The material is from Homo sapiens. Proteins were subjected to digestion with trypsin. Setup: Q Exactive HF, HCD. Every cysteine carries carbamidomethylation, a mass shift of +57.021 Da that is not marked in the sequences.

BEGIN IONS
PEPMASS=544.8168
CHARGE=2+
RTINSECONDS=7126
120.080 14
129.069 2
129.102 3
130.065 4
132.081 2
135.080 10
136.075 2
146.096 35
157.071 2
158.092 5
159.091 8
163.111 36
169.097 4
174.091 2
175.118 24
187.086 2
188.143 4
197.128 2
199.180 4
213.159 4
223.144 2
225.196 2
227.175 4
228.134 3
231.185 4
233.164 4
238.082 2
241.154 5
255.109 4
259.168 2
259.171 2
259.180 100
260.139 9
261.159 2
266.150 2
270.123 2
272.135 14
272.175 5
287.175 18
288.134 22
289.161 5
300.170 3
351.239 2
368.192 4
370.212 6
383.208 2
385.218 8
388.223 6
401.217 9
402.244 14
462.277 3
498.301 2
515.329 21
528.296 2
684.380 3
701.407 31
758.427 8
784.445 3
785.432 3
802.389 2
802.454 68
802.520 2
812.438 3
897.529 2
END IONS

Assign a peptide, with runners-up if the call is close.
(+26.02)-FLTWILNR, highly likely, 85%

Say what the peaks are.
120.08 is imm F, 146.10 is a1, 158.09 is y1-NH3, 159.09 is imm W, 174.09 is b1, 175.12 is y1, 199.18 is int(IL-CO), 227.18 is int(IL), 228.13 is int(LN), 259.18 is a2, 260.14 is int(TW-CO), 270.12 is int(TW-H2O), 272.14 is y2-NH3, 272.18 is int(WI-CO), 287.18 is b2, 288.13 is int(TW), 289.16 is y2, 300.17 is int(WI), 370.21 is b3-H2O, 383.21 is int(LTW-H2O), 385.22 is y3-NH3, 388.22 is b3, 401.22 is int(LTW), 402.24 is y3, 498.30 is y4-NH3, 515.33 is y4, 684.38 is y5-NH3, 701.41 is y5, 784.45 is y6-H2O, 785.43 is y6-NH3, 802.45 is y6, 897.53 is y7-H2O

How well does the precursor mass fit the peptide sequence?
The deviation from the calculated m/z of 544.8162 is +1.1 ppm.

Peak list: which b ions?
b1, b2 and b3.